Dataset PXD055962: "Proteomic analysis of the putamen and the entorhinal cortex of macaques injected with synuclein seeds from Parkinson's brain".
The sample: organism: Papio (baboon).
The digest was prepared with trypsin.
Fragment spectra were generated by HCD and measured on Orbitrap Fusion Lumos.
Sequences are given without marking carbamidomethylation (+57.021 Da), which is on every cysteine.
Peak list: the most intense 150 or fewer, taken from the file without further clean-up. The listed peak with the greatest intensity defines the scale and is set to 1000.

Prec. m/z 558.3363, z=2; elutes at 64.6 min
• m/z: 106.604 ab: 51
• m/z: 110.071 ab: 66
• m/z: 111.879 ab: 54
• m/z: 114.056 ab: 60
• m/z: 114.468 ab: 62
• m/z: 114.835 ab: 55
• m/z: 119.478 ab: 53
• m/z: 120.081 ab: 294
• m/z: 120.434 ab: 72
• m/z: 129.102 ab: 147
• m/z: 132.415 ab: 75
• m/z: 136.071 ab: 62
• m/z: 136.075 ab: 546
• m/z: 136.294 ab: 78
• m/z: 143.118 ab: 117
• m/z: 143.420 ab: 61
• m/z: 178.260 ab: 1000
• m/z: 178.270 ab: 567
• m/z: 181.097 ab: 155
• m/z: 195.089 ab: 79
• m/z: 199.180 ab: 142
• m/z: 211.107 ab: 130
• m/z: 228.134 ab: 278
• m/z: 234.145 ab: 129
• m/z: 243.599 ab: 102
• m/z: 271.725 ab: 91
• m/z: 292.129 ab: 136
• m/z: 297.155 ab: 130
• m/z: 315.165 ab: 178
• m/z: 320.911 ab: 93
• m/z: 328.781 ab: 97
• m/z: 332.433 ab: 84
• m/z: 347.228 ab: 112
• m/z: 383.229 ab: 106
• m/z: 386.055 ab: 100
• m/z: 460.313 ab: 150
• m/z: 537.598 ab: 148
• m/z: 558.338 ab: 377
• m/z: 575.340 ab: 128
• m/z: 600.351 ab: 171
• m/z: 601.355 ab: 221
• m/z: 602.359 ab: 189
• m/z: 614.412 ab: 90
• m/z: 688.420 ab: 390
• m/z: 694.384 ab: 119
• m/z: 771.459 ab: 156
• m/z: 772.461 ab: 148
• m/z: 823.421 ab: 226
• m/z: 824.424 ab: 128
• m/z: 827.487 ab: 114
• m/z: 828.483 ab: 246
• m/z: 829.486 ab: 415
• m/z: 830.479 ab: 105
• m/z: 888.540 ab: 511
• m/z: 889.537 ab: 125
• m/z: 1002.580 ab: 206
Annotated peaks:
347.228 → y3+ +VTK
460.313 → y4+ +I
575.340 → y5+ +D
688.420 → y6+ +L
888.540 → y8+ +SI
1002.580 → y9+ +N
228.134 → b2+ +IN
315.165 → b3+ +S
129.102 → y1-H2O+
211.107 → b2-NH3+
297.155 → b3-H2O+
558.338 → p++
889.537 → y8+ M+1
Potential peptides:
- INSILDIVTK, 99%
Modified residues: none
Theoretical neutral mass: 1114.6598 Da
Precursor error: -1.5 ppm
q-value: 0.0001
Order not fixed by the main ion series: V8-K10